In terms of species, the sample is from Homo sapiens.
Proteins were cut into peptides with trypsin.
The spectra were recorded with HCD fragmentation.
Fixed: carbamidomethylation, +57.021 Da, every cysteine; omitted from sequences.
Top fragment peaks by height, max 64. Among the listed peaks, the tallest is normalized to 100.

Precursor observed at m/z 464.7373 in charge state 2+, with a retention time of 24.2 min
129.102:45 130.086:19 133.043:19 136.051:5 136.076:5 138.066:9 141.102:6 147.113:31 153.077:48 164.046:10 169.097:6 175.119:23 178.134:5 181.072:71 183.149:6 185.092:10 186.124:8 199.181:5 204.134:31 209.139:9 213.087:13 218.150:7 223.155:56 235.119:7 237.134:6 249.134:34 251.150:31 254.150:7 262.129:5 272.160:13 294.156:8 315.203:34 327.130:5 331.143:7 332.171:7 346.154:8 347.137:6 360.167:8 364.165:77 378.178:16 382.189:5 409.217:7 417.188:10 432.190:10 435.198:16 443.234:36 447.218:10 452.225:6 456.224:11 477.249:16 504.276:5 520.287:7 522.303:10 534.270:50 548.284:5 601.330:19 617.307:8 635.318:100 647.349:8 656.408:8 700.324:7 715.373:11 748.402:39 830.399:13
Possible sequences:
- [Carbamyl]-HITGLCGK (0.99)
Modified residues: carbamylation on the N-terminus
Formula: C38H65N13O12S
Theoretical neutral mass: 927.4596 Da
Precursor mass error: +0.4 ppm
Intensity explained: 56%
Cleavages seen: 7 of 7
Protein: Small ribosomal subunit protein bS18m (MRPS18C, Q9Y3D5)
Taxon: Homo sapiens
Precursor neutral mass: 927.460 Da
Assigned peaks: y1-H2O+ at 129.102, y1-NH3+ at 130.086, imm(C(cam)) at 133.043, y1+ at 147.113, a1+ at 153.077, b1+ at 181.072, y2-H2O+ at 186.124, y2+ at 204.134, internal ITG-H2O at 254.150, internal ITG at 272.160, b2+ at 294.156, internal GLC at 331.143, y3-H2O+ at 346.154, y3-NH3+ at 347.137, y3+ at 364.165, internal TGLC at 432.190, b4+ at 452.225, prec-NH3++ at 456.224, y4+ at 477.249, y5+ at 534.270, y6-H2O+ at 617.307, y6+ at 635.318, y7+ at 748.402